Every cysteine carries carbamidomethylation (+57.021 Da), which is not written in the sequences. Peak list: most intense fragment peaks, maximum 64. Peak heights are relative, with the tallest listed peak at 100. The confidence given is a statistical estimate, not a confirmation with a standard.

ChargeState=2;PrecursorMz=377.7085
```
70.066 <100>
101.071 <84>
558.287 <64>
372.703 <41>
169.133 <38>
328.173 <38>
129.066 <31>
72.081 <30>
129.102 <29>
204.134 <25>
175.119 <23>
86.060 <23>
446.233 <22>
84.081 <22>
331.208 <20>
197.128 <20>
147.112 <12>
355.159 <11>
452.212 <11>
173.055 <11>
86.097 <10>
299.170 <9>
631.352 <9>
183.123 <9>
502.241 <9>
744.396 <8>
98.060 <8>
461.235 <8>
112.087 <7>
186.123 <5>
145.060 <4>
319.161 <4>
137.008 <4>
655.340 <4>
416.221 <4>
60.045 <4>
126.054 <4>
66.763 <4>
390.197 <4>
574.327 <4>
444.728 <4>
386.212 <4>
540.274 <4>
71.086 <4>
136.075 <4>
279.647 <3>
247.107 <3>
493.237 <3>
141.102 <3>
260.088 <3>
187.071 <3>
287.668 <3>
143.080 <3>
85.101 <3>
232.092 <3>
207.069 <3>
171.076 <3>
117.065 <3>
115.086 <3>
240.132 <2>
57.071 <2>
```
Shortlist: {"VPPAADGK": "confident, 99%"}
Modifications: none
Formula: C33H55N9O11
Calculated mass: 753.4021 Da
Precursor error: +0.5 ppm
Bond coverage: 7 of 7
From protein: BM88 antigen (EGK_05829, A0A8J8Y4J7)
Location: 26-33
Annotated peaks: 70.066 is imm(P), 558.287 is y6, 169.133 is a2, 328.173 is y7 2+, 72.081 is imm(V), 129.102 is y1-H2O, 204.134 is y2, 84.081 is imm(K-NH3), 197.128 is b2, 147.112 is y1, 355.159 is PAAD internal, 452.212 is PPAAD internal, 173.055 is DG internal, 461.235 is y5, 186.123 is y2-H2O, 145.060 is DG-CO internal, 319.161 is y3, 655.340 is y7, 390.197 is y4, 540.274 is y6-H2O, 279.647 is y6 2+, 187.071 is AD internal, 143.080 is AA internal, 115.086 is AA-CO internal, 240.132 is PAA internal

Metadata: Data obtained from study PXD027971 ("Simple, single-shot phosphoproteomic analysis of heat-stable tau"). Species listed for the study: Macaca mulatta and Rattus norvegicus. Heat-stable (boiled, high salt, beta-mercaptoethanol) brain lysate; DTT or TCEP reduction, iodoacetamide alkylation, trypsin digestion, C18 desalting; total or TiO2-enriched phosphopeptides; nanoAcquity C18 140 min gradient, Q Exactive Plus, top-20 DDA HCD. The sample: material: dorsolateral prefrontal cortex; time: 15.5 years of age; age group: young; extract: heat-stable fraction, total lysate (unenriched). Proteins were subjected to digestion with trypsin.